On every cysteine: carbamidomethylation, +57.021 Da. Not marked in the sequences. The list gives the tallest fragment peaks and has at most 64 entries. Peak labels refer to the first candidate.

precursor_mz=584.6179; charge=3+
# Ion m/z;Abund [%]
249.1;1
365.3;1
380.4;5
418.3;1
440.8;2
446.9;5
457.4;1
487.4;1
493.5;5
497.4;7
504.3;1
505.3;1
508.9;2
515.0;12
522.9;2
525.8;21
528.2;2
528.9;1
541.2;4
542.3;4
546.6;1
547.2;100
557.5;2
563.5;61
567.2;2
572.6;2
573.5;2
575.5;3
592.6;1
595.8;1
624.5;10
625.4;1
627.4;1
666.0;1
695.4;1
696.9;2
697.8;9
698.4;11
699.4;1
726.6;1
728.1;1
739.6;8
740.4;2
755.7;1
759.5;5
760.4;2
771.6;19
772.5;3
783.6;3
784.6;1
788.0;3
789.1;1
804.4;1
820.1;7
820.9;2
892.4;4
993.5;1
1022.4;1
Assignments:
* 759.5 = y6
* 380.4 = y6²⁺
* 624.5 = y10²⁺
* 697.8 = y11²⁺ +F
* 771.6 = y12²⁺ +M(+15.99)
* 820.1 = y13²⁺ +P
* 547.2 = y13³⁺
* 515.0 = y12³⁺ or y4
* 760.4 = y6 iso1
ID: LPM(+15.99)FGCRDPM(+15.99)QVLR 99%
Molecular formula: C74H122N22O21S3
Calculated mass: 1750.8317 Da
Precursor error: +0.1 ppm
Explained intensity: 47%
Bond coverage: 5 of 13
Precursor neutral mass: 1750.832 Da
Order not fixed by the main ion series: G5-D8, P9-R14

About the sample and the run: The sample was sourced from Chlamydomonas reinhardtii. Recorded for this sample: run type: fraction series; strain: UTEX 2337 (cell wall-less); material: whole cells; extract: nuclear extract (CelLytic PN kit); method: size exclusion fractionation (BioSep-SEC-s4000), Orbitrap Fusion; fraction: 27. The peptides come from proteins digested with trypsin. Fragment tolerance: 0.5 m/z.